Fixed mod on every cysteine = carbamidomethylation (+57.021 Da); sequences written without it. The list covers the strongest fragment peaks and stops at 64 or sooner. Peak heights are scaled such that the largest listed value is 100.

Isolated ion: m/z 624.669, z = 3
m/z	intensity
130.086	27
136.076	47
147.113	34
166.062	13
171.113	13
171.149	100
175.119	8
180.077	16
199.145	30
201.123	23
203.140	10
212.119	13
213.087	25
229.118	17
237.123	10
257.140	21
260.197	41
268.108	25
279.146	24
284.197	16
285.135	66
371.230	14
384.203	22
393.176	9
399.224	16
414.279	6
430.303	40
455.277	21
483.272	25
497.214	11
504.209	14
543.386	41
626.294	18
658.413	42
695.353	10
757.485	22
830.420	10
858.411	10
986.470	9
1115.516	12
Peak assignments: 147.113 -> y1 +K, 260.197 -> y2 +I, 430.303 -> y4 +GL, 543.386 -> y5 +I, 658.413 -> y6 +D, 757.485 -> y7 +V, 199.145 -> b2 +VV, 483.272 -> b4 +FH, 695.353 -> b6 +PD, 858.411 -> b7 +Y, 986.470 -> b8 +Q, 1115.516 -> b9 +E, 130.086 -> y1-17, 171.149 -> a2, 455.277 -> a4, 830.420 -> a7, 171.113 -> internal IG, 201.123 -> internal EV-28, 213.087 -> internal PD, 229.118 -> internal EV, 257.140 -> internal FH-28, 284.197 -> internal IGL, 285.135 -> internal FH, 384.203 -> internal VFH, 399.224 -> internal DIGL, 497.214 -> internal FHPD, 504.209 -> internal PDYQ, 136.076 -> imm Y
Candidates: {"VVFHPDYQEVDIGLIK": "99%"}
Modified residues: none
Elemental formula: C88H134N20O25
Theoretical neutral mass: 1870.9829 Da
Observed mass: 1870.985 Da
Stretches of unproven order: F3-H4, P5-D6, G13-L14

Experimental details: The origin of the sample is Equus caballus. Conditions of this sample: material: synovial fluid; health: osteochondrosis; extract: ProteoMiner low-abundance protein enrichment, on-bead tryptic digest. The protease here was trypsin. These spectra were measured on Q Exactive.